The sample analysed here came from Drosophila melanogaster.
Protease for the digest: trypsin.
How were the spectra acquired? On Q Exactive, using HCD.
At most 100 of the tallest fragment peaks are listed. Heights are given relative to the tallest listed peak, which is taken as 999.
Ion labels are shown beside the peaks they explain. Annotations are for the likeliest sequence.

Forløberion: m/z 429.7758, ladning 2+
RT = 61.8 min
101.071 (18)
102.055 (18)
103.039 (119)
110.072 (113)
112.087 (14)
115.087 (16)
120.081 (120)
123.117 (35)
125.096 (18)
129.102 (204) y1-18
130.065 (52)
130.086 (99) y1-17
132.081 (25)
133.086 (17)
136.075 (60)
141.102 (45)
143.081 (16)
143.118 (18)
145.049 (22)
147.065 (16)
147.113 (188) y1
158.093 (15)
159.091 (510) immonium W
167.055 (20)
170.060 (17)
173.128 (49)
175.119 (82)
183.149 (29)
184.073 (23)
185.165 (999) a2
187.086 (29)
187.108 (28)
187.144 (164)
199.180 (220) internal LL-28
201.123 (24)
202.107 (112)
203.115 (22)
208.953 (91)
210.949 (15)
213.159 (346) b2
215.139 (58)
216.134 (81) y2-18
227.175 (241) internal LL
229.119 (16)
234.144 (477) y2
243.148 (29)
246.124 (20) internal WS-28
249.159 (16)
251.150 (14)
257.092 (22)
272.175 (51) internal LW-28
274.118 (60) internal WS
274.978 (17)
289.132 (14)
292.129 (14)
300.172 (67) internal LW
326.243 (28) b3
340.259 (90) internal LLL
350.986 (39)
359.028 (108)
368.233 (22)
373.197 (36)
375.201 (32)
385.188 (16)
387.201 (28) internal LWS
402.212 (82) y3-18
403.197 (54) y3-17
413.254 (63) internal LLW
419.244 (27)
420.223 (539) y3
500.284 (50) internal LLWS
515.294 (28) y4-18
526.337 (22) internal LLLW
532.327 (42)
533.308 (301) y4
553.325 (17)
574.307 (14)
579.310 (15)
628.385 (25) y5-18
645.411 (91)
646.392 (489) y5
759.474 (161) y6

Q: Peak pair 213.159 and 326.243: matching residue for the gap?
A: With a residue mass of 113.084, leucine or isoleucine (L/I) matches the gap of 113.084.

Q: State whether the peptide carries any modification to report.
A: Nope.

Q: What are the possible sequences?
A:
  VLLLWSK (0.99)

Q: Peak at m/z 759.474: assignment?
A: The peak at m/z 759.474 comes from y6, that is, the last 6 residues (LLLWSK), charge 1+.